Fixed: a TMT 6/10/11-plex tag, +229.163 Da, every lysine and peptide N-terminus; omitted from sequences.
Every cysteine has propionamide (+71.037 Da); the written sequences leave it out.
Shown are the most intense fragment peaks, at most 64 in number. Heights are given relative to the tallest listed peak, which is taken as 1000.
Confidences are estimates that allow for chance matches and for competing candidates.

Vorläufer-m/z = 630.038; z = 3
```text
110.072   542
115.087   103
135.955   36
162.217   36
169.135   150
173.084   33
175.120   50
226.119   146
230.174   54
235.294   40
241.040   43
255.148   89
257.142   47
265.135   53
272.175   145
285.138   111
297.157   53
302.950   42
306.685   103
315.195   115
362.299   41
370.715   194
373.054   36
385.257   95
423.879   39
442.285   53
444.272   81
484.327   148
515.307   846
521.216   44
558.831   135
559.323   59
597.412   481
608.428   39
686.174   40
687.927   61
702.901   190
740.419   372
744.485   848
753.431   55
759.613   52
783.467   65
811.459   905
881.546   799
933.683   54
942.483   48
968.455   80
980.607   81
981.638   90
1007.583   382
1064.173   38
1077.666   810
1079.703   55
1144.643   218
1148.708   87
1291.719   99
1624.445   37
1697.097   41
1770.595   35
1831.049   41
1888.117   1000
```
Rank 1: DVAPQAPVHFLVIPR
P(correct): 0.99
Mods: only the fixed ones
Calculated monoisotopic mass: 1887.0933 Da
Matched intensity: 80%
Cleavages seen: 12 of 14
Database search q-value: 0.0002
Organism: Mus musculus
Order not shown by the fragments: D1-V2, P4-Q5
Explained peaks: 175.120 -> y1 +R, 272.175 -> y2 +P, 385.257 -> y3 +I, 484.327 -> y4 +V, 597.412 -> y5 +L, 744.485 -> y6 +F, 881.546 -> y7 +H, 980.607 -> y8 +V, 1077.666 -> y9 +P, 1148.708 -> y10 +A, 444.272 -> b2 +DV, 515.307 -> b3 +A, 740.419 -> b5 +PQ, 811.459 -> b6 +A, 1007.583 -> b8 +PV, 1144.643 -> b9 +H, 1291.719 -> b10 +F, 702.901 -> b11²⁺ +L, 255.148 -> y2-NH3, 783.467 -> a6, 1888.117 -> prec, 226.119 -> int. PQ, 257.142 -> int. HF-CO, 285.138 -> int. HF, 297.157 -> int. APQ, 110.072 -> immonium H, 230.174 -> intact tag

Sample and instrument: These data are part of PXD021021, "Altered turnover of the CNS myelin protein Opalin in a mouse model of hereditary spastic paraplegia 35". Species: Mus musculus. Digestion was done with trypsin. The measurements were made on LTQ Orbitrap Velos. Processing: isotope clusters collapsed and converted to charge 1; other peaks left as measured.